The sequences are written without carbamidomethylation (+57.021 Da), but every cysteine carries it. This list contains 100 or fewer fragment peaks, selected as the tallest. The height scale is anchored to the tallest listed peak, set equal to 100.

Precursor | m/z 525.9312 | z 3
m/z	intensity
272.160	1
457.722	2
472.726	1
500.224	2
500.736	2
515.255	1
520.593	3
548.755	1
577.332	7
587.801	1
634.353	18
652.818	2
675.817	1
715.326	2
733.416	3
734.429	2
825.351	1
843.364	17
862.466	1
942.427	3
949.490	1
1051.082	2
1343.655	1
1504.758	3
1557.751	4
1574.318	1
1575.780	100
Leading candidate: AK[Lactyl]MHSSEVGPFVSK
Reliability: fairly high
Share of listed intensity explained: 87%
Bonds covered: 8 of 13
Protein: Methylglutaconyl-CoA hydratase, mitochondrial (Auh, Q9JLZ3)
Order not shown by the fragments: M3-S5, F11-K14
Peak labels: 577.332 (y5); 634.353 (y6); 733.416 (y7); 862.466 (y8); 949.490 (y9); 652.818 (y12(2+)); 1504.758 (y13); 272.160 (b2); 843.364 (b7); 942.427 (b8); 500.224 (b9(2+)); 548.755 (b10(2+)); 825.351 (b7-18); 1575.780 (precursor)

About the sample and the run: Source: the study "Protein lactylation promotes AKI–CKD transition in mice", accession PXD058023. Sample: Mus musculus. Conditions of this sample: material: kidney. Proteins were cut into peptides with trypsin. Acquisition instrument: timsTOF Pro. Where isotope peaks gave a fragment's charge, it was converted to its singly charged m/z.